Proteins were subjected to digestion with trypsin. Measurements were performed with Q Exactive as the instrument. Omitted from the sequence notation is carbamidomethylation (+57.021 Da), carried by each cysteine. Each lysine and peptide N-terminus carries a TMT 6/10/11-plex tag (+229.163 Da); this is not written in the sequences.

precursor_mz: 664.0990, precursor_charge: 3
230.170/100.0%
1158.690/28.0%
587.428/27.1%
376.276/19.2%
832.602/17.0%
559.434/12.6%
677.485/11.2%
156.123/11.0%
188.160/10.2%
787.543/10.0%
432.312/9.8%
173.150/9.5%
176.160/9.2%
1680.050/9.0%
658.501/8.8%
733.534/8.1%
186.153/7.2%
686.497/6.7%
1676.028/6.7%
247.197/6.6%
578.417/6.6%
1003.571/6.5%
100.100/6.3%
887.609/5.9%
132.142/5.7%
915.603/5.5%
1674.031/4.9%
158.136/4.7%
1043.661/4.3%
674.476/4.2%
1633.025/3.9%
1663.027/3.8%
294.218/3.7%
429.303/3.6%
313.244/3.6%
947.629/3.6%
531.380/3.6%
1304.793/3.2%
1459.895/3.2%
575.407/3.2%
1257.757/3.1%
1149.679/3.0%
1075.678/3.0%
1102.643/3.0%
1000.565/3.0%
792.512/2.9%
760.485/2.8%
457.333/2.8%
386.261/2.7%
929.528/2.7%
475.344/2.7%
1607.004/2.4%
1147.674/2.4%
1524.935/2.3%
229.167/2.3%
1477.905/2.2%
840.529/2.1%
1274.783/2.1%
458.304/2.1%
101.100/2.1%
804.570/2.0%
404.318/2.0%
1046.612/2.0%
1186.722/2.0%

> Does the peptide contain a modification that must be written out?
Nope.

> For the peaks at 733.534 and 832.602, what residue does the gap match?
Observed 99.068, residue mass 99.068, matched to valine (V).

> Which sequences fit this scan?
KVTQQDVKK (confident, 99%)

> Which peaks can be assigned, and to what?
y1 = 376.276, y2 = 733.534, y3 = 832.602, y4 = 947.629, y5 = 1075.678, y7 = 1304.793, b1 = 587.428, b1²⁺ = 294.218, b2 = 686.497, b3 = 787.543, b4 = 915.603, b4²⁺ = 458.304, b5 = 1043.661, b6 = 1158.690, b7 = 1257.757, y6-NH3 = 1186.722, a1 = 559.434, a2 = 658.501, a4 = 887.609, whole tag = 230.170